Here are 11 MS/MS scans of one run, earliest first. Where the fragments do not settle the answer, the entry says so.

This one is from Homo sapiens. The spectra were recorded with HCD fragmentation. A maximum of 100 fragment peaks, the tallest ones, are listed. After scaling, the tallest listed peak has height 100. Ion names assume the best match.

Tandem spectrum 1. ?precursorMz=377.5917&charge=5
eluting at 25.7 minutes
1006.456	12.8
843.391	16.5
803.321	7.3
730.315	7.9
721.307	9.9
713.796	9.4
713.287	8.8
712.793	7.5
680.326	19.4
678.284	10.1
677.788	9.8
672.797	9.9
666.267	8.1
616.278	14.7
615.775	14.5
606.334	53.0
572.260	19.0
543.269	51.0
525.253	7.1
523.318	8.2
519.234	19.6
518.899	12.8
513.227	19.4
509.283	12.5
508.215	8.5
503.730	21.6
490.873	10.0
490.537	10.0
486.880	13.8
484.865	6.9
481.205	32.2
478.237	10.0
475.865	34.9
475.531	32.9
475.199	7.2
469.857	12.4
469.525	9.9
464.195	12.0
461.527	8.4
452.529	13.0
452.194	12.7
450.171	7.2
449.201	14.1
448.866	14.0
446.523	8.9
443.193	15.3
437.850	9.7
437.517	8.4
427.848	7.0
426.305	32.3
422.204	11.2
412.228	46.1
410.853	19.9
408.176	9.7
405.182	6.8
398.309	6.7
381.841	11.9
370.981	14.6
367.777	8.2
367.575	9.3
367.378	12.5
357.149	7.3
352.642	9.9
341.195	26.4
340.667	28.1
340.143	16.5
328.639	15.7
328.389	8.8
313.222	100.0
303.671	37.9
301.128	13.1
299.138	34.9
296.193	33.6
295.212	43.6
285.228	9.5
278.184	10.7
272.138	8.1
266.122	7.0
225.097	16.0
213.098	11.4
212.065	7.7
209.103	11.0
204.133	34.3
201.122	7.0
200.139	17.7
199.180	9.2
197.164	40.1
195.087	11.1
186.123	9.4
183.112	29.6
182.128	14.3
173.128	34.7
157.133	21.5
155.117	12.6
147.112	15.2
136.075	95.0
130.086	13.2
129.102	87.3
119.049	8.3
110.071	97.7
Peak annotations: y1+ 147.112, y2+ 204.133, y3+ 341.195, y4+ 412.228, y5+ 543.269, y5++ 272.138, y6+ 680.326, y6++ 340.667, y7+ 843.391, y8+ 1006.456, y8++ 503.730, y9++ 572.260, y9+++ 381.841, y10++ 615.775, y10+++ 410.853, y11++ 672.797, y11+++ 448.866, y12+++ 486.880, b2+ 200.139, b3+ 313.222, b4+ 426.305, y1-H2O+ 129.102, y1-NH3+ 130.086, y2-H2O+ 186.123, y12-NH3++ 721.307, b2-H2O+ 182.128, b2-NH3+ 183.112, b3-H2O+ 295.212, b3-NH3+ 296.193, b5-NH3+ 523.318, a3+ 285.228, a4+ 398.309, internal HG 195.087, internal AH 209.103, internal SH 225.097, internal AHG 266.122, internal HY 301.128, internal HMA 340.143, internal HYY 464.195, imm. H 110.071, imm. Y 136.075, y11+++ iso1 449.201, y10++ iso1 616.278
Rank 1: KALLNNSHYYHMAHGK - 0.99
Species: Homo sapiens

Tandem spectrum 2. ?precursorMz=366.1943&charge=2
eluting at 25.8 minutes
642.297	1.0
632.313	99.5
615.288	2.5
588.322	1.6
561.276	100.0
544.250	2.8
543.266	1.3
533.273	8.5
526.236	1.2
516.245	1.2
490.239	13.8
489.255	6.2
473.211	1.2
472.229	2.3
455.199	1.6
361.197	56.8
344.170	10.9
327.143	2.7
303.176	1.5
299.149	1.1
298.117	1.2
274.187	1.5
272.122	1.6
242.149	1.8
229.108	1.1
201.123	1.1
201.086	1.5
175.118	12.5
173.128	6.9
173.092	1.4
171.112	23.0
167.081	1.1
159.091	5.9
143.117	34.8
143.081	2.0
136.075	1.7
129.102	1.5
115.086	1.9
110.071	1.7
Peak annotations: y1+ 175.118, y2+ 361.197, y3+ 490.239, y4+ 561.276, y5+ 632.313, b2+ 171.112, b3+ 242.149, y2-NH3+ 344.170, y3-H2O+ 472.229, y3-NH3+ 473.211, y4-H2O+ 543.266, y4-NH3+ 544.250, y5-NH3+ 615.288, a2+ 143.117, internal AA-CO 115.086, internal AA 143.081, internal AE-CO 173.092, internal AE 201.086, internal AAE 272.122, imm. W 159.091
Rank 1: VAAEWR - 0.99

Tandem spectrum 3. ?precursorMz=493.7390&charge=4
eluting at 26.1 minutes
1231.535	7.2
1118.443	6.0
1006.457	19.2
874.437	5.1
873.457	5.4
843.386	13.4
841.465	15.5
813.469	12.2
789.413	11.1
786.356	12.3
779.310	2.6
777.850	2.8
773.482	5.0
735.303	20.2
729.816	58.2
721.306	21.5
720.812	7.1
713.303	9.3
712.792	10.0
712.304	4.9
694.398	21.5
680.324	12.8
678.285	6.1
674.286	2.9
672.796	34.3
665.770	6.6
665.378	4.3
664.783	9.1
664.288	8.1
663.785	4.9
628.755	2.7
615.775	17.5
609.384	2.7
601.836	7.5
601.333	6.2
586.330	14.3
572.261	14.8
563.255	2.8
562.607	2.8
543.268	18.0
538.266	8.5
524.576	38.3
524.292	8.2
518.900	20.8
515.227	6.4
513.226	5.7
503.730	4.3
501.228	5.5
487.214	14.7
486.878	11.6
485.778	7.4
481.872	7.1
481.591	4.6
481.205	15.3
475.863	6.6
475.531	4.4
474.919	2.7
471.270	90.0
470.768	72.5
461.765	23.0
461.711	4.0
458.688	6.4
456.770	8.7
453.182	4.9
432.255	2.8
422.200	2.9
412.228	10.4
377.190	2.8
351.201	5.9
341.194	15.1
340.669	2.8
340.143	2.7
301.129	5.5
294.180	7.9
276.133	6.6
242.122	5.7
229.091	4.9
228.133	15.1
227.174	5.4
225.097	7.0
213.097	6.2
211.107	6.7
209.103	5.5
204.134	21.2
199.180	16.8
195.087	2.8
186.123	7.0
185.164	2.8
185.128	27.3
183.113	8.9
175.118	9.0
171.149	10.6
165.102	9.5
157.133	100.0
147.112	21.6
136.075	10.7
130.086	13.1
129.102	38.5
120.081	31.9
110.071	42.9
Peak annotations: y1+ 147.112, y2+ 204.134, y3+ 341.194, y4+ 412.228, y5+ 543.268, y6+ 680.324, y6++ 340.669, y7+ 843.386, y7++ 422.200, y8+ 1006.457, y8++ 503.730, y9++ 572.261, y10++ 615.775, y11++ 672.796, y12++ 729.816, y12+++ 486.878, y13++ 786.356, y13+++ 524.576, y1-H2O+ 129.102, y1-NH3+ 130.086, y2-H2O+ 186.123, y11-H2O++ 663.785, y11-NH3++ 664.288, y12-H2O++ 720.812, y12-NH3++ 721.306, y13-NH3++ 777.850, internal HMA 340.143, internal NNSH 453.182, imm. H 110.071, imm. Y 136.075, y12+++ iso1 487.214
Rank 1: SKALLNNSHYYHMAHGK via the M+1 peak - 0.70; SKALLN(+0.98)NSHYYHMAHGK - 0.15
Species: Homo sapiens

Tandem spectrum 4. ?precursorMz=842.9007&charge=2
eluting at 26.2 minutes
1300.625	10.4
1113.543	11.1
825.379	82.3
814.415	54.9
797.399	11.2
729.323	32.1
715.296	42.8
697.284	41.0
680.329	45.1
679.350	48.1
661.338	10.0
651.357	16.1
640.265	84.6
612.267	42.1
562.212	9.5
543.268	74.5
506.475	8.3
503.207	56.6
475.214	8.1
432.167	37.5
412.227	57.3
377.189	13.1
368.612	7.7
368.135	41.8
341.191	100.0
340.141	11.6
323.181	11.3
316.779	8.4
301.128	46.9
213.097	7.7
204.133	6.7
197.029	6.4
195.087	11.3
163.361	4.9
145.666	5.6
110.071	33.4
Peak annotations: y2+ 204.133, y3+ 341.191, y4+ 412.227, y5+ 543.268, y6+ 680.329, b6+ 679.350, y3-H2O+ 323.181, b6-H2O+ 661.338, b7-NH3+ 825.379, a6+ 651.357, internal HG 195.087, internal HY 301.128, internal HMA 340.141, internal YHM 432.167, internal YHMA 503.207, imm. H 110.071
Rank 1: LLNNSHYYHMAHGK - 0.90
Species: Homo sapiens

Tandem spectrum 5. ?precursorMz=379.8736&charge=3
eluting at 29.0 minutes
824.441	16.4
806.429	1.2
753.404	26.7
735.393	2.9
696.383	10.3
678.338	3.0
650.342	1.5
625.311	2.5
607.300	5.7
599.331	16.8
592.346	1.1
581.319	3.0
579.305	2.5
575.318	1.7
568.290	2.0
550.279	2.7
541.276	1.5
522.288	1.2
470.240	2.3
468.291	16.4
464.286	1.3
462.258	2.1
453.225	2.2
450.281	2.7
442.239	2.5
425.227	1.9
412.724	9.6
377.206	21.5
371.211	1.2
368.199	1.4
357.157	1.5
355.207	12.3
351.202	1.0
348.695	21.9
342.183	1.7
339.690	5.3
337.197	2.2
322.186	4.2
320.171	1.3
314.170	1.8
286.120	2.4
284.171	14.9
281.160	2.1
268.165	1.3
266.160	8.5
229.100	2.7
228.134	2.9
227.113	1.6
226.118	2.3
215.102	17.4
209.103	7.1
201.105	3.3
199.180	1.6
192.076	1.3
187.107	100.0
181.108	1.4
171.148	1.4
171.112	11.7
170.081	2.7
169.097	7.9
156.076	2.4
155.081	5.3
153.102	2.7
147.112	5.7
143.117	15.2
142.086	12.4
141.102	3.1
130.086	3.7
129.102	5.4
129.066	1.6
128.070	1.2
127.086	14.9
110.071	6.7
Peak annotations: y1+ 147.112, y2+ 284.171, y3+ 355.207, y4+ 468.291, y5+ 599.331, y6+ 696.383, y6++ 348.695, y7+ 753.404, y7++ 377.206, y8+ 824.441, y8++ 412.724, y9++ 462.258, b2+ 215.102, b3+ 314.170, y1-H2O+ 129.102, y1-NH3+ 130.086, y2-H2O+ 266.160, y3-H2O+ 337.197, y4-H2O+ 450.281, a2+ 187.107, internal GP-CO 127.086, internal AG 129.066, internal VA-CO 143.117, internal GP 155.081, internal VA 171.112, internal AH-CO 181.108, internal PM-CO 201.105, internal AH 209.103, internal AGP 226.118, internal VAG 228.134, internal PM 229.100, internal GPM 286.120, internal LAH 322.186, internal PML 342.183, internal AGPM 357.157, internal MLAH 453.225, internal PMLAH 550.279, imm. H 110.071
Rank 1: DVVAGPMLAHK - 0.99
Species: Homo sapiens

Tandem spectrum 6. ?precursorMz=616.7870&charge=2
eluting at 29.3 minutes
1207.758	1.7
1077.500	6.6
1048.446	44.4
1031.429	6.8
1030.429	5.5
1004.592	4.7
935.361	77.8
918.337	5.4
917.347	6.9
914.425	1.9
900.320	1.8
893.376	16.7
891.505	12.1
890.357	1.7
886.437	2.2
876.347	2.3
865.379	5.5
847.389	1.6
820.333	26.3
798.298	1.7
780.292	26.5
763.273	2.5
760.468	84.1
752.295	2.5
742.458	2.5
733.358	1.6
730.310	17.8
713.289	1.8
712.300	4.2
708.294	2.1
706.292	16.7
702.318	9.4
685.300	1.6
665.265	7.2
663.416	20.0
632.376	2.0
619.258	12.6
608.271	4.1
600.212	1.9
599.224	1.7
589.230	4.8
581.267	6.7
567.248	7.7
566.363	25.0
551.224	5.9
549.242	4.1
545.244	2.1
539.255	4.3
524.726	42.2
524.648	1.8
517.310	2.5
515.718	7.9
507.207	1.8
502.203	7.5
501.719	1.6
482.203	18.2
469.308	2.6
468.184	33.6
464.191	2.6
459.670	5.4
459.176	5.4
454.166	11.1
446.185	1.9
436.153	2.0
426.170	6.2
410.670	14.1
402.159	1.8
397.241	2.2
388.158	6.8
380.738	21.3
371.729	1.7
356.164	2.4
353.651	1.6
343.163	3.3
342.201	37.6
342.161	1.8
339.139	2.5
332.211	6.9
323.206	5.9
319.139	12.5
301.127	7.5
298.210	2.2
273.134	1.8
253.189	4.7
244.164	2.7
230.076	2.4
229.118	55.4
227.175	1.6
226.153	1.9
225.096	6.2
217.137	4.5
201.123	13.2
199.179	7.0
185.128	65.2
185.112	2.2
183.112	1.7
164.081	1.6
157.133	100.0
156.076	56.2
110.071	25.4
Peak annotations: y1+ 156.076, y2+ 319.139, y3+ 482.203, y4+ 619.258, y5+ 706.292, y5++ 353.651, y6+ 820.333, y6++ 410.670, y7+ 935.361, y7++ 468.184, y8+ 1048.446, y8++ 524.726, y9++ 581.267, b2+ 185.128, b3+ 298.210, b8+ 914.425, b9+ 1077.500, b9++ 539.255, y2-H2O+ 301.127, y3-H2O+ 464.191, y6-NH3++ 402.159, y7-H2O+ 917.347, y7-NH3+ 918.337, y7-H2O++ 459.176, y7-NH3++ 459.670, y8-H2O+ 1030.429, y8-NH3+ 1031.429, y8-H2O++ 515.718, b7-H2O+ 733.358, a2+ 157.133, a8+ 886.437, prec-NH3++ 608.271, internal LL-CO 199.179, internal SH 225.096, internal LL 227.175, internal N(+0.98)N 230.076, internal NSH 339.139, internal SHY 388.158, internal N(+0.98)NSH 454.166, internal NSHY 502.203, internal SHYY 551.224, imm. H 110.071
Rank 1: ALLN(+0.98)NSHYYH - 0.99
Species: Homo sapiens
Likely co-fragmented peptide: VEIMPPPPKPK (2+), giving b2+ 229.118, y2+ 244.164, b3+ 342.201, y4+ 469.308, y5+ 566.363, y6+ 663.416, y7+ 760.468, y8+ 891.505, y9+ 1004.592

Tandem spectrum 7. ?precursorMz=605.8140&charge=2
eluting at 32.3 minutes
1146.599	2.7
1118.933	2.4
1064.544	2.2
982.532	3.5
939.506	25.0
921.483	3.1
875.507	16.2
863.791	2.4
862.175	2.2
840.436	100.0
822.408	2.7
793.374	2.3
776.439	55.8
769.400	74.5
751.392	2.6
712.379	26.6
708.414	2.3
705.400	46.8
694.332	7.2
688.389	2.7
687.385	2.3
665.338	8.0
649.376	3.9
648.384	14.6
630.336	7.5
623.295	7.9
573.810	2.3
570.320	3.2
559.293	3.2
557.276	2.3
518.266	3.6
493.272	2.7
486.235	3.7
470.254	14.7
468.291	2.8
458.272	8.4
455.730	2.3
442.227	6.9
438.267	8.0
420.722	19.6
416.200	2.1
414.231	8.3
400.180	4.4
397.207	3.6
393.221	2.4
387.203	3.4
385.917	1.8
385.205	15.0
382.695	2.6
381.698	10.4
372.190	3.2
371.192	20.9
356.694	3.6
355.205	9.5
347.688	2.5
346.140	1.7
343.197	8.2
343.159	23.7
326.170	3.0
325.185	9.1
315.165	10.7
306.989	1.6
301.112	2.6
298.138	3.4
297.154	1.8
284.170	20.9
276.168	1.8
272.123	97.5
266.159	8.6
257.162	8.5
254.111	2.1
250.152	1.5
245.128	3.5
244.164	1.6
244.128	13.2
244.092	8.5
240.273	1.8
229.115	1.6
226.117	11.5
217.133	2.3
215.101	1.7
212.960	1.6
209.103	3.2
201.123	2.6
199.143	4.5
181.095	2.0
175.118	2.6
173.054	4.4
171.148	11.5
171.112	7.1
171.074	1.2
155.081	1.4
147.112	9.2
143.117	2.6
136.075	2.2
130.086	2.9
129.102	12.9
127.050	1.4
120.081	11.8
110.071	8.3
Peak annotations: y1+ 147.112, y2+ 284.170, y3+ 355.205, y4+ 468.291, y6+ 712.379, y6++ 356.694, y7+ 769.400, y7++ 385.205, y8+ 840.436, y8++ 420.722, y9+ 939.506, y9++ 470.254, b2+ 173.054, b3+ 272.123, b4+ 371.192, b5+ 442.227, y1-H2O+ 129.102, y1-NH3+ 130.086, y2-H2O+ 266.159, y6-CH4SO+ 648.384, y7-CH4SO+ 705.400, y8-CH4SO+ 776.439, y9-CH4SO+ 875.507, b3-H2O+ 254.111, a3+ 244.128, a4+ 343.197, a5+ 414.231, internal VA-CO 143.117, internal GP 155.081, internal VA 171.112, internal VV-CO 171.148, internal VV 199.143, internal AH 209.103, internal DV 215.101, internal AGP 226.117, internal VAGP 325.185, imm. H 110.071
Rank 1: GDVVAGPM(+15.99)LAHK - 0.99
Species: Homo sapiens

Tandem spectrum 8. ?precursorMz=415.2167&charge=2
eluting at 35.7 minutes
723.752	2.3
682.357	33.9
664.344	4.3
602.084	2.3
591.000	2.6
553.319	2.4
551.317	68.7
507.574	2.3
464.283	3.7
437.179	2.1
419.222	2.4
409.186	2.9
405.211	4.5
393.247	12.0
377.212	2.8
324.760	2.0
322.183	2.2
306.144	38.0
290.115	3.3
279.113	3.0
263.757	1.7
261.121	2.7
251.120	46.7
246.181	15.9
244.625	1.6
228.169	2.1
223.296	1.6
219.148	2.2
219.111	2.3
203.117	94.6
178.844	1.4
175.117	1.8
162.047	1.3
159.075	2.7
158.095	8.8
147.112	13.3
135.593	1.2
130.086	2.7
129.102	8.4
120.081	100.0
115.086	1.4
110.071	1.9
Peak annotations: y1+ 147.112, y2+ 246.181, y3+ 393.247, y4+ 464.283, y5+ 551.317, y6+ 682.357, b2+ 279.113, b4+ 437.179, y1-H2O+ 129.102, y1-NH3+ 130.086, y2-H2O+ 228.169, y6-H2O+ 664.344, a2+ 251.120, a4+ 409.186, internal SA 159.075, internal AF 219.111, internal MSA 290.115, internal SAF 306.144, internal SAFV 405.211, imm. F 120.081
Rank 1: FMSAFVK - 0.99
Species: Homo sapiens

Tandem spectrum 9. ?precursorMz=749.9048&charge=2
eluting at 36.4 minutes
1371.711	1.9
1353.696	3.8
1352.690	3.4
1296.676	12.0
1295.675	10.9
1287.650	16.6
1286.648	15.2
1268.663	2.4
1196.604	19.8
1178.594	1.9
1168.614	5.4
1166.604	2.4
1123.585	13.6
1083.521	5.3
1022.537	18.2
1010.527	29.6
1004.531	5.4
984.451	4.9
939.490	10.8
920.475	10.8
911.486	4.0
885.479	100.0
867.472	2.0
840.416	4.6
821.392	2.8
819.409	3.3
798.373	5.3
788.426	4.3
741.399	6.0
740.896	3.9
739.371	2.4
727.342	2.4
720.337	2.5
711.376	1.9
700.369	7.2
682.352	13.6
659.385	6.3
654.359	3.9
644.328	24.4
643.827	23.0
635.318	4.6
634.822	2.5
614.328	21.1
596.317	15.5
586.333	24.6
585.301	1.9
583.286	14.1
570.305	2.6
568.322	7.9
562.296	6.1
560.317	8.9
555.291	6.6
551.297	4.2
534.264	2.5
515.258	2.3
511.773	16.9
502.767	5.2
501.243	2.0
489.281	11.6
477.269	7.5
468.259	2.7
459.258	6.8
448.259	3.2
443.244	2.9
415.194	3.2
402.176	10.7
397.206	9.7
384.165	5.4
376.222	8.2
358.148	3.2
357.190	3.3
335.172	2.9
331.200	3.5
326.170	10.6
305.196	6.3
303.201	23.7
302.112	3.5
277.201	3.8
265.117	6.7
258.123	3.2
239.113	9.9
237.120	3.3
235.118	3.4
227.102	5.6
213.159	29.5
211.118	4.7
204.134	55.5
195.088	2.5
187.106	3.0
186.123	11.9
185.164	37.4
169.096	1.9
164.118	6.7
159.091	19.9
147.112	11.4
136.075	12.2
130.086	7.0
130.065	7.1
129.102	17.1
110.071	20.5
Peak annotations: y1+ 147.112, y2+ 204.134, y3+ 303.201, y4+ 489.281, y5+ 560.317, y6+ 659.385, y7+ 788.426, y8+ 885.479, y8++ 443.244, y9+ 1022.537, y9++ 511.773, y10+ 1123.585, y10++ 562.296, y11+ 1286.648, y11++ 643.827, y12++ 700.369, b2+ 213.159, b3+ 376.222, b4+ 477.269, b5+ 614.328, b6+ 711.376, b7+ 840.416, b8+ 939.490, b9+ 1010.527, b10+ 1196.604, b11+ 1295.675, b12+ 1352.690, y1-H2O+ 129.102, y1-NH3+ 130.086, y2-H2O+ 186.123, y2-NH3+ 187.106, y8-H2O+ 867.472, y9-H2O+ 1004.531, y9-H2O++ 502.767, y11-H2O++ 634.822, y11-NH3++ 635.318, b4-H2O+ 459.258, b5-H2O+ 596.317, b10-H2O+ 1178.594, a2+ 185.164, a5+ 586.333, a10+ 1168.614, prec-H2O++ 740.896, internal TH-CO 211.118, internal PE 227.102, internal HP 235.118, internal TH 239.113, internal AW 258.123, internal YT 265.117, internal PEV 326.170, internal VAW 357.190, internal YTH-H2O 384.165, internal PEVA 397.206, internal YTH 402.176, internal IYTH 515.258, internal PEVAW 583.286, internal PEVAWV 682.352, imm. H 110.071, imm. Y 136.075, imm. W 159.091, y11++ iso1 644.328, prec-H2O++ iso1 741.399, y11+ iso1 1287.650, b11+ iso1 1296.676, b12+ iso1 1353.696
Rank 1: VIYTHPEVAWVGK - 0.99
Species: Homo sapiens

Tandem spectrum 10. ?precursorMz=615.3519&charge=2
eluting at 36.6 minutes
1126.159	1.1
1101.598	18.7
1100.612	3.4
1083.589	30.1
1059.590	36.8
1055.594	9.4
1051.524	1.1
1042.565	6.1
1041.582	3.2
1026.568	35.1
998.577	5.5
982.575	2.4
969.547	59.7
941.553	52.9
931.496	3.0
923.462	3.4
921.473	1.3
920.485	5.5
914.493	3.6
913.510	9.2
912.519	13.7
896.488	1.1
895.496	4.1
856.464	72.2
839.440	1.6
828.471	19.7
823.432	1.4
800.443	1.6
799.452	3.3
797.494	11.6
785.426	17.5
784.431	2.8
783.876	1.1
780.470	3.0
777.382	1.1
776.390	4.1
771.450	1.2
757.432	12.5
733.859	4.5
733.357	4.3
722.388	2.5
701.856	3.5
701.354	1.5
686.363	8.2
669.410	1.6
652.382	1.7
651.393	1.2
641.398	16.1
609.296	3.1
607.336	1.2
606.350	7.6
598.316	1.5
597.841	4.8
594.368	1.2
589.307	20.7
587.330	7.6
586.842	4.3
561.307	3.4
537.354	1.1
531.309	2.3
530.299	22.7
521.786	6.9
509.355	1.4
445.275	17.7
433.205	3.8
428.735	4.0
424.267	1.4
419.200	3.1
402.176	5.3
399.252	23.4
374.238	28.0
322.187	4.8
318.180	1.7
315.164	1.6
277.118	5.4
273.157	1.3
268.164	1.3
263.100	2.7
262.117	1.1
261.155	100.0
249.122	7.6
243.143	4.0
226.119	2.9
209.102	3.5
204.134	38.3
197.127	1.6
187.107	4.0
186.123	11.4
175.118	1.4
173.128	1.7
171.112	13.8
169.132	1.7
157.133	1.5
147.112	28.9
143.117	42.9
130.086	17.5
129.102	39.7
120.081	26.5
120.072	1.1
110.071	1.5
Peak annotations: y1+ 147.112, y2+ 204.134, y3+ 261.155, y4+ 374.238, y5+ 445.275, y7+ 641.398, y8+ 797.494, y8++ 399.252, y9+ 912.519, y10+ 1059.590, y10++ 530.299, y11++ 586.842, b2+ 171.112, b3+ 318.180, b4+ 433.205, b5+ 589.307, b6+ 686.363, b7+ 785.426, b8+ 856.464, b8++ 428.735, b9+ 969.547, b10+ 1026.568, b11+ 1083.589, y1-H2O+ 129.102, y1-NH3+ 130.086, y2-H2O+ 186.123, y2-NH3+ 187.107, y3-H2O+ 243.143, y8-NH3+ 780.470, y9-NH3+ 895.496, y10-H2O+ 1041.582, y10-NH3+ 1042.565, y10-NH3++ 521.786, b8-NH3+ 839.440, a2+ 143.117, a7+ 757.432, a8+ 828.471, a9+ 941.553, a10+ 998.577, a11+ 1055.594, prec-H2O++ 606.350, internal PV-CO 169.132, internal PV 197.127, internal FD 263.100, internal PVA 268.164, internal FDR 419.200, internal RPVA 424.267, imm. F 120.081
Rank 1: GIFDRPVAIGGK - 0.99
Species: Homo sapiens

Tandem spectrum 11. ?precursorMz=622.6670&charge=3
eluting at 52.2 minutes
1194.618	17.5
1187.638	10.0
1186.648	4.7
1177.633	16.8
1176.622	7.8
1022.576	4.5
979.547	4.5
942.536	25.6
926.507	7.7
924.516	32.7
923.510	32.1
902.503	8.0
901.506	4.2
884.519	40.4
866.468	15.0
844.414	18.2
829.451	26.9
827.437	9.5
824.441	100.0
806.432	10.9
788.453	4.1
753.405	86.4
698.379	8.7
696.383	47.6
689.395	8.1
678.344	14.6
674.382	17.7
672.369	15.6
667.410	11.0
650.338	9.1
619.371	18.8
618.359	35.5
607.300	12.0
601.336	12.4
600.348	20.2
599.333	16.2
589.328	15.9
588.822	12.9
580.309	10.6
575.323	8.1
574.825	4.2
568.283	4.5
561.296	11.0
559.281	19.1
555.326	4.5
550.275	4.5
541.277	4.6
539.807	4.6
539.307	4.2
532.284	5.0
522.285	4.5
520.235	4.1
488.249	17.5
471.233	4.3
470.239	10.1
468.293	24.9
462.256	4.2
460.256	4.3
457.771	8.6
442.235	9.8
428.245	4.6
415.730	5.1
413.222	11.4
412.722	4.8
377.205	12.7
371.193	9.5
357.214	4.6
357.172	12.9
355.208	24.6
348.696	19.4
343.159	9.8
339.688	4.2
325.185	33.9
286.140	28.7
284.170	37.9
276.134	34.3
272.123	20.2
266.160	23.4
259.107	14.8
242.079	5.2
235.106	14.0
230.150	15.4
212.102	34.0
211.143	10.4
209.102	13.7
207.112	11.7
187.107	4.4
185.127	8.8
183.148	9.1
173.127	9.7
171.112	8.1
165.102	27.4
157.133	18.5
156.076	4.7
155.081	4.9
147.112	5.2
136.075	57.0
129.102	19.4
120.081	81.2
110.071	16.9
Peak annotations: y1+ 147.112, y2+ 284.170, y3+ 355.208, y4+ 468.293, y5+ 599.333, y6+ 696.383, y6++ 348.696, y7+ 753.405, y7++ 377.205, y8+ 824.441, y8++ 412.722, y9+ 923.510, y9++ 462.256, y10+ 1022.576, y12+ 1194.618, b2+ 212.102, b3+ 325.185, b4+ 488.249, b5+ 559.281, b6+ 672.369, b8+ 844.414, y1-H2O+ 129.102, y2-H2O+ 266.160, y12-H2O+ 1176.622, b4-H2O+ 470.239, b5-H2O+ 541.277, a4+ 460.256, internal GP 155.081, internal AI-CO 157.133, internal IG 171.112, internal AI 185.127, internal YA-CO 207.112, internal AH 209.102, internal YA 235.106, internal GDV 272.123, internal IGD 286.140, internal AIGD 357.172, internal GDVV 371.193, internal PMLA 413.222, internal PMLAH 550.275, imm. H 110.071, imm. Y 136.075, y9+ iso1 924.516
Rank 1: PNIYAIGDVVAGPMLAHK - 0.99
Species: Homo sapiens